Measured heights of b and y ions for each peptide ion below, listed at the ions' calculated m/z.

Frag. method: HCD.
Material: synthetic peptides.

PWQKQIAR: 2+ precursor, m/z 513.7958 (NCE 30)
> m/z 175.119, relInt 11, ion y1
> m/z 246.156, relInt 6, ion y2
> m/z 284.139, relInt 48, ion b2
> m/z 359.240, relInt 8, ion y3
> m/z 372.230, relInt 3, ion y6^2
> m/z 412.198, relInt 16, ion b3
> m/z 465.269, relInt 48, ion y7^2
> m/z 487.299, relInt 23, ion y4
> m/z 540.293, relInt 3, ion b4
> m/z 615.394, relInt 50, ion y5
> m/z 668.352, relInt 3, ion b5
> m/z 743.452, relInt 100, ion y6
> m/z 781.436, relInt 2, ion b6
> m/z 852.473, relInt 3, ion b7
> m/z 929.532, relInt 27, ion y7

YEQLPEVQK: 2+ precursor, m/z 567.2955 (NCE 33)
> m/z 147.113, relInt 14, ion y1
> m/z 275.171, relInt 14, ion y2
> m/z 293.113, relInt 26, ion b2
> m/z 300.671, relInt 8, ion y5^2
> m/z 357.213, relInt 1, ion y6^2
> m/z 374.240, relInt 18, ion y3
> m/z 421.172, relInt 22, ion b3
> m/z 503.282, relInt 6, ion y4
> m/z 534.256, relInt 2, ion b4
> m/z 600.335, relInt 100, ion y5
> m/z 713.419, relInt 24, ion y6
> m/z 841.478, relInt 13, ion y7
> m/z 970.520, relInt 6, ion y8

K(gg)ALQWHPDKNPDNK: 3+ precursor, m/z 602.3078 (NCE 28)
> m/z 147.113, relInt 19, ion y1
> m/z 261.156, relInt 54, ion y2
> m/z 314.182, relInt 18, ion b2
> m/z 427.266, relInt 13, ion b3
> m/z 439.735, relInt 18, ion b6^2
> m/z 464.230, relInt 41, ion y8^2
> m/z 473.235, relInt 18, ion y4
> m/z 532.760, relInt 13, ion y9^2
> m/z 545.775, relInt 12, ion b8^2
> m/z 555.325, relInt 7, ion b4
> m/z 609.823, relInt 5, ion b9^2
> m/z 625.799, relInt 12, ion y10^2
> m/z 666.844, relInt 7, ion b10^2
> m/z 689.829, relInt 15, ion y11^2
> m/z 715.373, relInt 13, ion y6
> m/z 741.404, relInt 11, ion b5
> m/z 746.371, relInt 100, ion y12^2
> m/z 772.884, relInt 48, ion b12^2
> m/z 781.889, relInt 53, ion y13^2
> m/z 829.905, relInt 7, ion b13^2
> m/z 830.400, relInt 15, ion y7
> m/z 878.463, relInt 17, ion b6
> m/z 927.453, relInt 71, ion y8
> m/z 1064.512, relInt 5, ion y9

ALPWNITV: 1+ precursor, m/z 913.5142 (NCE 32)
> m/z 185.128, relInt 8, ion b2
> m/z 219.134, relInt 19, ion y2
> m/z 282.181, relInt 21, ion b3
> m/z 446.261, relInt 10, ion y4
> m/z 468.261, relInt 6, ion b4
> m/z 582.303, relInt 62, ion b5
> m/z 632.340, relInt 4, ion y5
> m/z 695.388, relInt 40, ion b6
> m/z 729.393, relInt 100, ion y6
> m/z 796.435, relInt 6, ion b7

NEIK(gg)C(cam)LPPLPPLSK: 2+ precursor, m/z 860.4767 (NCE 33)
> m/z 234.145, relInt 4, ion y2
> m/z 244.093, relInt 18, ion b2
> m/z 357.177, relInt 10, ion b3
> m/z 444.282, relInt 6, ion y4
> m/z 541.334, relInt 77, ion y5
> m/z 599.315, relInt 5, ion b4
> m/z 682.392, relInt 4, ion y11^2
> m/z 738.934, relInt 3, ion y12^2
> m/z 751.471, relInt 6, ion y7
> m/z 759.345, relInt 3, ion b5
> m/z 803.455, relInt 4, ion y13^2
> m/z 848.524, relInt 100, ion y8
> m/z 872.429, relInt 12, ion b6
> m/z 961.608, relInt 11, ion y9
> m/z 969.482, relInt 2, ion b7
> m/z 1121.639, relInt 20, ion y10
> m/z 1179.619, relInt 11, ion b9
> m/z 1363.777, relInt 9, ion y11

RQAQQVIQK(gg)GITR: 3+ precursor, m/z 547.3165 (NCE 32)
> m/z 175.119, relInt 7, ion y1
> m/z 242.635, relInt 15, ion b4^2
> m/z 276.167, relInt 10, ion y2
> m/z 285.167, relInt 5, ion b2
> m/z 306.664, relInt 41, ion b5^2
> m/z 344.709, relInt 6, ion y5^2
> m/z 356.204, relInt 25, ion b3
> m/z 389.251, relInt 5, ion y3
> m/z 408.738, relInt 4, ion y6^2
> m/z 412.741, relInt 2, ion b7^2
> m/z 446.272, relInt 62, ion y4
> m/z 465.280, relInt 9, ion y7^2
> m/z 484.263, relInt 34, ion b4
> m/z 612.321, relInt 80, ion b5
> m/z 688.410, relInt 53, ion y5
> m/z 711.390, relInt 78, ion b6
> m/z 816.469, relInt 100, ion y6
> m/z 824.474, relInt 29, ion b7
> m/z 929.553, relInt 64, ion y7
> m/z 952.532, relInt 16, ion b8
> m/z 1028.621, relInt 11, ion y8
> m/z 1156.680, relInt 2, ion y9

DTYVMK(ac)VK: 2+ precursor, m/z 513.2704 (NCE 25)
> m/z 147.113, relInt 8, ion y1
> m/z 217.082, relInt 38, ion b2
> m/z 246.181, relInt 6, ion y2
> m/z 323.701, relInt 2, ion y5^2
> m/z 380.145, relInt 24, ion b3
> m/z 405.233, relInt 27, ion y6^2
> m/z 416.287, relInt 18, ion y3
> m/z 455.757, relInt 3, ion y7^2
> m/z 479.214, relInt 12, ion b4
> m/z 547.327, relInt 100, ion y4
> m/z 646.396, relInt 92, ion y5
> m/z 780.360, relInt 3, ion b6
> m/z 809.459, relInt 94, ion y6
> m/z 879.428, relInt 1, ion b7

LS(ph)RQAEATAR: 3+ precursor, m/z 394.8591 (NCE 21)
> m/z 174.106, relInt 4, ion y3^2
> m/z 175.119, relInt 6, ion y1
> m/z 209.624, relInt 5, ion y4^2
> m/z 246.156, relInt 12, ion y2
> m/z 281.090, relInt 1, ion b2
> m/z 283.128, relInt 9, ion b4^2
> m/z 309.664, relInt 1, ion y6^2
> m/z 318.647, relInt 9, ion b5^2
> m/z 347.204, relInt 44, ion y3
> m/z 383.168, relInt 22, ion b6^2
> m/z 418.241, relInt 100, ion y4
> m/z 418.687, relInt 5, ion b7^2
> m/z 451.744, relInt 9, ion y8^2
> m/z 535.243, relInt 28, ion y9^2
> m/z 547.283, relInt 35, ion y5
> m/z 565.249, relInt 4, ion b4
> m/z 618.321, relInt 5, ion y6
> m/z 636.286, relInt 3, ion b5
> m/z 765.329, relInt 1, ion b6

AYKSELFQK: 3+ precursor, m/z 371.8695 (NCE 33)
> m/z 147.113, relInt 55, ion y1
> m/z 211.624, relInt 6, ion y3^2
> m/z 235.108, relInt 9, ion b2
> m/z 275.171, relInt 52, ion y2
> m/z 332.687, relInt 3, ion y5^2
> m/z 363.203, relInt 6, ion b3
> m/z 422.240, relInt 92, ion y3
> m/z 440.250, relInt 21, ion y7^2
> m/z 450.235, relInt 16, ion b4
> m/z 535.324, relInt 33, ion y4
> m/z 579.277, relInt 20, ion b5
> m/z 664.366, relInt 13, ion y5
> m/z 692.361, relInt 6, ion b6
> m/z 751.398, relInt 100, ion y6
> m/z 879.493, relInt 14, ion y7

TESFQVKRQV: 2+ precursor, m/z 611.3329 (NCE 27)
> m/z 231.098, relInt 29, ion b2
> m/z 246.145, relInt 5, ion y2
> m/z 318.130, relInt 14, ion b3
> m/z 379.238, relInt 5, ion y6^2
> m/z 402.246, relInt 27, ion y3
> m/z 452.772, relInt 14, ion y7^2
> m/z 465.198, relInt 3, ion b4
> m/z 488.764, relInt 5, ion b8^2
> m/z 496.288, relInt 100, ion y8^2
> m/z 530.341, relInt 30, ion y4
> m/z 552.793, relInt 20, ion b9^2
> m/z 560.809, relInt 12, ion y9^2
> m/z 629.409, relInt 30, ion y5
> m/z 692.325, relInt 8, ion b6
> m/z 757.468, relInt 28, ion y6
> m/z 820.420, relInt 2, ion b7
> m/z 904.536, relInt 13, ion y7
> m/z 976.521, relInt 9, ion b8
> m/z 991.568, relInt 42, ion y8

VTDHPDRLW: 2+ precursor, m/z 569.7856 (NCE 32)
> m/z 201.123, relInt 4, ion b2
> m/z 205.097, relInt 6, ion y1
> m/z 343.685, relInt 1, ion y5^2
> m/z 411.199, relInt 6, ion b7^2
> m/z 412.214, relInt 25, ion y6^2
> m/z 453.209, relInt 9, ion b4
> m/z 467.741, relInt 3, ion b8^2
> m/z 469.728, relInt 6, ion y7^2
> m/z 474.282, relInt 8, ion y3
> m/z 520.251, relInt 19, ion y8^2
> m/z 589.309, relInt 4, ion y4
> m/z 665.289, relInt 1, ion b6
> m/z 686.362, relInt 100, ion y5
> m/z 821.390, relInt 1, ion b7
> m/z 823.421, relInt 16, ion y6
> m/z 934.474, relInt 1, ion b8
> m/z 938.448, relInt 11, ion y7
> m/z 1039.496, relInt 3, ion y8

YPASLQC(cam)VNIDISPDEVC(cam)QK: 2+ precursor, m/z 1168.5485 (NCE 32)
> m/z 147.113, relInt 5, ion y1
> m/z 261.123, relInt 23, ion b2
> m/z 275.171, relInt 10, ion y2
> m/z 332.160, relInt 18, ion b3
> m/z 419.193, relInt 23, ion b4
> m/z 435.202, relInt 72, ion y3
> m/z 532.277, relInt 12, ion b5
> m/z 534.270, relInt 29, ion y4
> m/z 660.335, relInt 22, ion b6
> m/z 663.313, relInt 34, ion y5
> m/z 778.340, relInt 5, ion y6
> m/z 820.366, relInt 12, ion b7
> m/z 875.393, relInt 100, ion y7
> m/z 919.434, relInt 18, ion b8
> m/z 962.425, relInt 88, ion y8
> m/z 1033.477, relInt 15, ion b9
> m/z 1075.509, relInt 37, ion y9
> m/z 1087.017, relInt 3, ion y19^2
> m/z 1146.561, relInt 13, ion b10
> m/z 1190.536, relInt 59, ion y10
> m/z 1261.588, relInt 22, ion b11
> m/z 1303.620, relInt 20, ion y11
> m/z 1374.672, relInt 8, ion b12
> m/z 1417.663, relInt 39, ion y12
> m/z 1516.731, relInt 15, ion y13
> m/z 1676.762, relInt 23, ion y14
> m/z 1804.820, relInt 3, ion y15